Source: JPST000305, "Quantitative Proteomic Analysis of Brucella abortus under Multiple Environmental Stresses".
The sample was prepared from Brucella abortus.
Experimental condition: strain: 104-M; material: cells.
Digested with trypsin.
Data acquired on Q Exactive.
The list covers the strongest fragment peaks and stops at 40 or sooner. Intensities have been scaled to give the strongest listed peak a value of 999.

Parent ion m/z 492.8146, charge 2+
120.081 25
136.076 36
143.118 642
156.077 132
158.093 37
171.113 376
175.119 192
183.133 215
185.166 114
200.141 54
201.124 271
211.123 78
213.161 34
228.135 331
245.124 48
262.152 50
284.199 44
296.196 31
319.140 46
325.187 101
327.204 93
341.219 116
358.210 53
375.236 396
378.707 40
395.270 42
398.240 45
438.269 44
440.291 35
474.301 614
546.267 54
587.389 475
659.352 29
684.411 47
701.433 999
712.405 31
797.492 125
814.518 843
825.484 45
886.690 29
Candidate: AVINLVLSR
Assignment confidence: 99%
Calculated mass: 983.6128 Da
Precursor mass error: +1.9 ppm
Intensity explained: 86%
Bond coverage: 7 of 8
Protein match: Major facilitator family transporter (BruAb2_0692, Q577T5)
Protein positions: 215-223
Protein's organism: Brucella abortus
Labelled peaks: y1 (175.119), y2 (262.152), y3 (375.236), y4 (474.301), y5 (587.389), y6 (701.433), y7 (814.518), b2 (171.113), b3 (284.199), b4 (398.240), y1-NH3 (158.093), y2-NH3 (245.124), y3-NH3 (358.210), y6-NH3 (684.411), y7-NH3 (797.492), a2 (143.118), internal-VI-CO (185.166), internal-IN-CO (200.141), internal-LS (201.124), internal-VI (213.161), internal-IN (228.135), internal-VIN (327.204), internal-INL (341.219), internal-VINL (440.291)